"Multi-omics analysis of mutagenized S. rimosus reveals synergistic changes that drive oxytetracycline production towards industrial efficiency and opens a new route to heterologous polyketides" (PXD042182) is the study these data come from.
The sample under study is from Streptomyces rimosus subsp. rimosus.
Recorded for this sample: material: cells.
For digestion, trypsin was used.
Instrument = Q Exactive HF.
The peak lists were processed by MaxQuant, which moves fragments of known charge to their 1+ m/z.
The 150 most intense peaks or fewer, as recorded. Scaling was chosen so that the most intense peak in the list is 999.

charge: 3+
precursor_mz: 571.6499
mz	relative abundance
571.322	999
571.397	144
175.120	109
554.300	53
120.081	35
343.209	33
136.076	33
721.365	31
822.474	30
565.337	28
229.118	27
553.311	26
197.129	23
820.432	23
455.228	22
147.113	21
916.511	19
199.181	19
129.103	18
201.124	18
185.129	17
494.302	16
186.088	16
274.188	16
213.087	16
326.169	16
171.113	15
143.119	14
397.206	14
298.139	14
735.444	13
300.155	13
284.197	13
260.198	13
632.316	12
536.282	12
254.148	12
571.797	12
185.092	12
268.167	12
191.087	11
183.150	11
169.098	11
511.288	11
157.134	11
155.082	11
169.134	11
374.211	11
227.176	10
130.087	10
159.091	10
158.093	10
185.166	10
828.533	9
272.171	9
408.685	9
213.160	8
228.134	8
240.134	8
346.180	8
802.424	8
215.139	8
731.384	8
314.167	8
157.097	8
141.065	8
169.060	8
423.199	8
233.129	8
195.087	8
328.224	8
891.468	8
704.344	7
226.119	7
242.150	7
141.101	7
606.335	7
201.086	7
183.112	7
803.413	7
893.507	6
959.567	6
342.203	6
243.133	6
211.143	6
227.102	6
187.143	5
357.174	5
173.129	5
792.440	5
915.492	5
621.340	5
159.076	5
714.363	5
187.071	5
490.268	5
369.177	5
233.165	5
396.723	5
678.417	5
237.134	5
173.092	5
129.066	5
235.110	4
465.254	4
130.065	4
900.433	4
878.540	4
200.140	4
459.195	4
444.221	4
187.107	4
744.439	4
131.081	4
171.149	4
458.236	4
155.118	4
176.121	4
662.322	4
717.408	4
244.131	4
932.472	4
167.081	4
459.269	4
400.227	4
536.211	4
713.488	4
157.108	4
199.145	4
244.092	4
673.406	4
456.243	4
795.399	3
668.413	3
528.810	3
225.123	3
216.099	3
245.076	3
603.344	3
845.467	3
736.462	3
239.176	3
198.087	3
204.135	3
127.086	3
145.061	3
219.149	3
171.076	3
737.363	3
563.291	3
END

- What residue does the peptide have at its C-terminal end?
  The residue is lysine (K).

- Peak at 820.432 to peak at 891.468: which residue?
  The distance between the peaks is 71.036, which fits the residue mass of alanine (A), 71.037.

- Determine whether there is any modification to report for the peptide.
  Nope.

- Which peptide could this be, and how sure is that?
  {"ANIGHLDVASGLASFIK": "very strong"}

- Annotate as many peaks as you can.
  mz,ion
147.113,y1
260.198,y2
204.135,y3++
494.302,y4
565.337,y5
678.417,y6
735.444,y7
822.474,y8
893.507,y9
554.300,y11++
186.088,b2
606.335,b6
721.365,b7
820.432,b8
891.468,b9
129.103,y1-H2O
130.087,y1-NH3
169.060,b2-NH3
704.344,b7-NH3
802.424,b8-H2O
803.413,b8-NH3
158.093,a2
792.440,a8
198.087,internal ASG-H2O
216.099,internal ASG
242.150,internal GLA
423.199,internal GHLD
120.081,imm. F

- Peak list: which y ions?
  y1, y2, y3, y4, y5, y6, y7, y8, y9 and y11.

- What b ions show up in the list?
  b2, b6, b7, b8 and b9.

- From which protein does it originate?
  Phthiocerol synthesis polyketide synthase type I PpsE (ppsE1, A0ABY3YRZ8), residues 356 to 372.

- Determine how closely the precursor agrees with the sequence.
  Error +1.3 ppm vs. calculated m/z 571.6492.